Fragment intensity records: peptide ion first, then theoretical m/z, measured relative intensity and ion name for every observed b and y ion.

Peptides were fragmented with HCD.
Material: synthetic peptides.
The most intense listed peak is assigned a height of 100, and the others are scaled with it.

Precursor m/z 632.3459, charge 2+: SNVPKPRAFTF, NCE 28
166.086,3 "y1+"
202.082,100 "b2+"
267.134,4 "y2+"
301.151,16 "b3+"
398.203,1 "b4+"
425.748,1 "b8++"
433.748,2 "y7++"
482.274,41 "y8++"
499.283,2 "b9++"
531.808,9 "y9++"
549.806,2 "b10++"
588.830,2 "y10++"
623.351,2 "b6+"
641.341,1 "y5+"
738.393,32 "y6+"
850.489,1 "b8+"
866.488,5 "y7+"
963.541,94 "y8+"
997.558,2 "b9+"
1062.609,3 "y9+"
1098.605,1 "b10+"

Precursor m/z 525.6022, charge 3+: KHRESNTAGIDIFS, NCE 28
106.050,9 "y1+"
253.118,14 "y2+"
266.161,1 "b2+"
427.217,1 "b7++"
462.736,3 "b8++"
491.247,4 "b9++"
547.789,6 "b10++"
605.302,100 "b11++"
661.844,81 "b12++"
735.378,11 "b13++"
752.380,1 "b6+"
853.427,1 "b7+"
924.465,1 "b8+"
981.486,1 "b9+"
1209.597,2 "b11+"

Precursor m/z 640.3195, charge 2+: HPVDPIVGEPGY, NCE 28
182.081,3 "y1+"
235.119,4 "b2+"
239.103,5 "y2+"
330.179,1 "b6++"
334.187,1 "b3+"
336.155,100 "y3+"
379.713,1 "b7++"
408.224,1 "b8++"
449.214,6 "b4+"
465.198,1 "y4+"
472.745,1 "b9++"
521.272,1 "b10++"
522.219,1 "y5+"
546.267,1 "b5+"
621.288,1 "y6+"
659.351,8 "b6+"
758.420,12 "b7+"
815.441,5 "b8+"
831.425,1 "y8+"
944.484,66 "b9+"
1098.558,2 "b11+"

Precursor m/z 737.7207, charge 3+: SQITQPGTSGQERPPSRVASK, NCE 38
216.098,80 "b2+"
329.182,11 "b3+"
430.230,6 "b4+"
778.911,7 "y15++"
813.410,5 "b8+"
827.437,100 "y16++"
841.489,15 "y8+"
891.466,16 "y17++"
941.990,38 "y18++"
998.532,12 "y19++"

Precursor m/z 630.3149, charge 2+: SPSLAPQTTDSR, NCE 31
175.119,9 "y1+"
185.092,14 "b2+"
262.151,17 "y2+"
272.124,13 "b3+"
385.208,11 "b4+"
402.696,12 "y7++"
456.245,19 "b5+"
478.226,2 "y4+"
579.273,5 "y5+"
586.799,6 "y11++"
707.332,3 "y6+"
804.385,100 "y7+"
875.422,33 "y8+"
988.506,9 "y9+"
1075.538,10 "y10+"

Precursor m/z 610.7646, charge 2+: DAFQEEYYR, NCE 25
175.119,12 "y1+"
187.071,33 "b2+"
315.648,1 "y4++"
334.140,31 "b3+"
338.182,20 "y2+"
444.198,17 "y6++"
462.198,10 "b4+"
501.246,27 "y3+"
517.733,88 "y7++"
553.251,2 "y8++"
591.241,8 "b5+"
630.288,42 "y4+"
720.284,3 "b6+"
759.331,100 "y5+"
883.347,2 "b7+"
887.389,70 "y6+"
1034.458,20 "y7+"
1046.410,1 "b8+"
1105.495,1 "y8+"

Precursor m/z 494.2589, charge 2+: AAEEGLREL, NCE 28
132.102,6 "y1+"
143.081,55 "b2+"
261.145,2 "y2+"
265.668,1 "y4++"
272.124,19 "b3+"
294.179,4 "y5++"
358.701,1 "y6++"
364.190,1 "b7++"
401.167,6 "b4+"
417.246,29 "y3+"
423.222,5 "y7++"
428.712,2 "b8++"
458.188,2 "b5+"
458.740,5 "y8++"
530.330,13 "y4+"
571.272,1 "b6+"
587.351,100 "y5+"
716.394,88 "y6+"
727.373,6 "b7+"
845.436,83 "y7+"
856.416,5 "b8+"
916.473,13 "y8+"

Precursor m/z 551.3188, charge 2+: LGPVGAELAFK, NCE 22
147.113,3 "y1+"
171.113,4 "b2+"
268.166,5 "b3+"
294.181,3 "y2+"
365.218,2 "y3+"
367.234,21 "b4+"
424.255,2 "b5+"
466.266,100 "y9++"
494.777,22 "y10++"
607.345,2 "y5+"
624.335,1 "b7+"
678.382,4 "y6+"
735.404,26 "y7+"
737.419,2 "b8+"
808.456,1 "b9+"
834.472,3 "y8+"
931.525,4 "y9+"
955.525,1 "b10+"
988.546,4 "y10+"

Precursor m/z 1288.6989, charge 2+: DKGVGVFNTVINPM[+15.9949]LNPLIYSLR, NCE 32
175.119,15 "y1+"
375.235,25 "y3+"
538.298,63 "y4+"
556.309,29 "b6+"
703.377,26 "b7+"
817.420,16 "b8+"
861.519,65 "y7+"
975.562,39 "y8+"
1017.536,41 "b10+"
1088.646,25 "y9+"
1130.620,39 "b11+"
1244.663,42 "b12+"
1332.734,100 "y11+"
1446.777,60 "y12+"
1559.861,46 "y13+"

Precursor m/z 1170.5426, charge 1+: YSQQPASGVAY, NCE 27
182.081,1 "y1+"
251.103,1 "b2+"
253.118,2 "y2+"
352.187,1 "y3+"
379.161,4 "b3+"
409.208,1 "y4+"
496.240,3 "y5+"
507.220,20 "b4+"
567.277,1 "y6+"
604.273,4 "b5+"
664.330,100 "y7+"
675.310,10 "b6+"
762.342,8 "b7+"
792.389,6 "y8+"
819.363,7 "b8+"
918.432,21 "b9+"
920.447,2 "y9+"
989.469,10 "b10+"
1007.479,1 "y10+"